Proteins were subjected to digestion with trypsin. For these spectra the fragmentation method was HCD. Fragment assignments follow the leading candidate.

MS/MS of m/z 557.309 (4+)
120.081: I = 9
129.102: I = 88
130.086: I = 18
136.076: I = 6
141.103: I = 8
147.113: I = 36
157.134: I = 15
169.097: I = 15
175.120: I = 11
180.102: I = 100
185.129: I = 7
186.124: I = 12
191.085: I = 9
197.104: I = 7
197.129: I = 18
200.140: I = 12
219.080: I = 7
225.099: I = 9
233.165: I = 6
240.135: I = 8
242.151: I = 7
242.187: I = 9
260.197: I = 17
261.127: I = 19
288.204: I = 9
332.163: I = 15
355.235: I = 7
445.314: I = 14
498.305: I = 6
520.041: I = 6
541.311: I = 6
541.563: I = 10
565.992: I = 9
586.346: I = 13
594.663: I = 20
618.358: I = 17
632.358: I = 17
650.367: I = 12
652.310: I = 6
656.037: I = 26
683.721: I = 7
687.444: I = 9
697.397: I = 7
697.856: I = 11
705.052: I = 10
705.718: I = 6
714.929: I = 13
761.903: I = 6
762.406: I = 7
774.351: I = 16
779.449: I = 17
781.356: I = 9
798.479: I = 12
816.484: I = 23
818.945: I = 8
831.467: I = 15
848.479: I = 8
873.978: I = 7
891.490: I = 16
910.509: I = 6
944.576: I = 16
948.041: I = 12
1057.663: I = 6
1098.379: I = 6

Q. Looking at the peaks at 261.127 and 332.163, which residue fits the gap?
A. The peaks are 71.036 apart, matching alanine (A) with residue mass 71.037.

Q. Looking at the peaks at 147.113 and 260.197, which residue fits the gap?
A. The residue mass of leucine or isoleucine (L/I) is 113.084, which matches the gap of 113.084.

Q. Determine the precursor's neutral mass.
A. (m/z − 1.00728) × 4 = 2225.207 Da.

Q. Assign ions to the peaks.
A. y1 = 147.113; y2 = 260.197; y4 = 445.314; y6 = 687.444; y7 = 816.484; y8 = 944.576; y9 = 1057.663; y12^2 = 714.929; y13^2 = 779.449; y15^2 = 891.490; y15^3 = 594.663; y16^2 = 948.041; y16^3 = 632.358; y17^3 = 656.037; y18^3 = 705.052; b2 = 261.127; b3 = 332.163; y1-H2O = 129.102; y1-NH3 = 130.086; y2-H2O = 242.187; y7-H2O = 798.479; b2-CH4SO = 197.129; prec-CH4SO^4 = 541.311; prec-CH4SO^4 iso1 = 541.563

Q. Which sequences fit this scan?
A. LM[+15.9949]ALSHENEKLKEELGKLK (confident)

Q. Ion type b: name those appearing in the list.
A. b2 and b3.